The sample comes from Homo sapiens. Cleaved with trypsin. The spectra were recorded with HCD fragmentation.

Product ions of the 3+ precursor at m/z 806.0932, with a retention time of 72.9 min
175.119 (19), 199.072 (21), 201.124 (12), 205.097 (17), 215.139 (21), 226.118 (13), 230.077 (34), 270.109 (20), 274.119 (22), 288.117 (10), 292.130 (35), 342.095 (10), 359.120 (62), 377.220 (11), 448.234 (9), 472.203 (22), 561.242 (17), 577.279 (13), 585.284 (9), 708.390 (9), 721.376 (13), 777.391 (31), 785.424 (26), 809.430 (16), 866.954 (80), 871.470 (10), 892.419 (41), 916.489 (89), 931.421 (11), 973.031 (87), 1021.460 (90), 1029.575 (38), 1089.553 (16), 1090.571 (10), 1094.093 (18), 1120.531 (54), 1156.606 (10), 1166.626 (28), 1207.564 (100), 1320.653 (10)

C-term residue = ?
It is arginine (R).

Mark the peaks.
175.119 = y1; 201.124 = SL internal; 230.077 = b2; 342.095 = b3-NH3; 359.120 = b3; 472.203 = b4; 585.284 = b5; 721.376 = y12^2; 785.424 = y13^2; 866.954 = y14^2; 871.470 = y7; 916.489 = y15^2; 973.031 = y16^2; 1029.575 = y17^2; 1094.093 = y18^2; 1156.606 = y10

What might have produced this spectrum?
{"DNELLVYKERVGEYSLYIGR": 0.99}

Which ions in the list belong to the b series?
b2, b3, b4 and b5.

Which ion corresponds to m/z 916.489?
At m/z 916.489 the ion is y15^2, which denotes the last 15 residues (VYKERVGEYSLYIGR), charge 2+.